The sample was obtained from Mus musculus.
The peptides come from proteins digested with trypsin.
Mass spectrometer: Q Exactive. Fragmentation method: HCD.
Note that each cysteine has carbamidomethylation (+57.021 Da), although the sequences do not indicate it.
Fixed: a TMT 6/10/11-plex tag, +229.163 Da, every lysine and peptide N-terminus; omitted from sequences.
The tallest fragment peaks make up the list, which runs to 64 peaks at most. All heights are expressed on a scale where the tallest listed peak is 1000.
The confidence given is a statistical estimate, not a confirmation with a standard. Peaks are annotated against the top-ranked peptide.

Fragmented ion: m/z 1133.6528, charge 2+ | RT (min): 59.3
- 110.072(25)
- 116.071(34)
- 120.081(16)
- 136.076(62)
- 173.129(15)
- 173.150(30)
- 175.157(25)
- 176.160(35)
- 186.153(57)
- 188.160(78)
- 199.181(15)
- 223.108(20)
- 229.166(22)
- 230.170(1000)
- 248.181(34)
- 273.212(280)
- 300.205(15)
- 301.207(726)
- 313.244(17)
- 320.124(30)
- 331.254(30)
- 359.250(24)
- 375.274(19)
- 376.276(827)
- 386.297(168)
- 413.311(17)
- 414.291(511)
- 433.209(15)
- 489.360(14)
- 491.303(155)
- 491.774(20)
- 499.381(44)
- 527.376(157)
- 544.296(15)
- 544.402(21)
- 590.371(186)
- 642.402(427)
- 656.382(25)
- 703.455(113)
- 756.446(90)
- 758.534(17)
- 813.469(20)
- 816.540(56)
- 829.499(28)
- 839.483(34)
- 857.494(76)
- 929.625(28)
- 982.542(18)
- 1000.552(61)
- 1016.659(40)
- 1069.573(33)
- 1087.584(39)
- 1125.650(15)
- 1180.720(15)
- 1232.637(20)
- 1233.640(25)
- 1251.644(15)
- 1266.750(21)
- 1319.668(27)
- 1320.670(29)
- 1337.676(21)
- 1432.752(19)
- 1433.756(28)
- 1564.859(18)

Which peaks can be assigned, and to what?
376.276 → y1 +K
491.303 → y2 +D
590.371 → y3 +V
703.455 → y4 +I
816.540 → y5 +L
929.625 → y6 +L
1016.659 → y7 +S
1266.750 → y9 +SY
301.207 → b1 +A
414.291 → b2 +I
527.376 → b3 +I
642.402 → b4 +D
756.446 → b5 +N
857.494 → b6 +T
1000.552 → b7 +E[+14.0157]
1087.584 → b8 +S
1337.676 → b10 +YS
359.250 → y1-NH3
839.483 → b6-H2O
982.542 → b7-H2O
1069.573 → b8-H2O
1232.637 → b9-H2O
1319.668 → b10-H2O
1432.752 → b11-H2O
273.212 → a1
386.297 → a2
499.381 → a3
829.499 → a6
136.076 → Y immonium
230.170 → whole tag
1233.640 → b9-H2O+i
1320.670 → b10-H2O+i
1433.756 → b11-H2O+i

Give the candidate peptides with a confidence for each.
AIIDNTE[+14.0157]SYSLLIVDK, high